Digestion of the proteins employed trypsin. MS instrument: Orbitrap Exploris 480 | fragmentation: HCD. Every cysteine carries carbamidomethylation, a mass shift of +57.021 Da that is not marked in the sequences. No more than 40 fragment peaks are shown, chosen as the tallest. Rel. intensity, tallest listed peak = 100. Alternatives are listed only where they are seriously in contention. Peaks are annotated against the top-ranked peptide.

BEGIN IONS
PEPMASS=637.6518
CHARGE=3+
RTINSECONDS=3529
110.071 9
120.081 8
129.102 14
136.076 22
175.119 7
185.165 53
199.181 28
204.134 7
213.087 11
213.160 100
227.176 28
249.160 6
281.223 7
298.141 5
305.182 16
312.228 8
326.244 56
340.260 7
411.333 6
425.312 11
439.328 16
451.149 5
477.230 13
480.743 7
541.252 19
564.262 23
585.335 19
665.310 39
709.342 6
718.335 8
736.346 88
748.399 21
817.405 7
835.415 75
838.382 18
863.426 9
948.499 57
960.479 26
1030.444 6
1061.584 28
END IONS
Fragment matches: 175.119 -> y1, 585.335 -> y5, 748.399 -> y6, 863.426 -> y7, 960.479 -> y8, 480.743 -> y8^2, 541.252 -> b5, 709.342 -> b7, 838.382 -> b8, 110.071 -> imm(H), 120.081 -> imm(F), 136.076 -> imm(Y)
Plausible peptides:
1. HFQGAPAELPDYPELAR - 99%
Modified residues: none; Calculated mass: 1909.9323 Da; Bonds covered: 8 of 16; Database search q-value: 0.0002; Precursor neutral mass: 1909.934 Da; Order taken from the database: H1-A5, P6-A7, P13-A16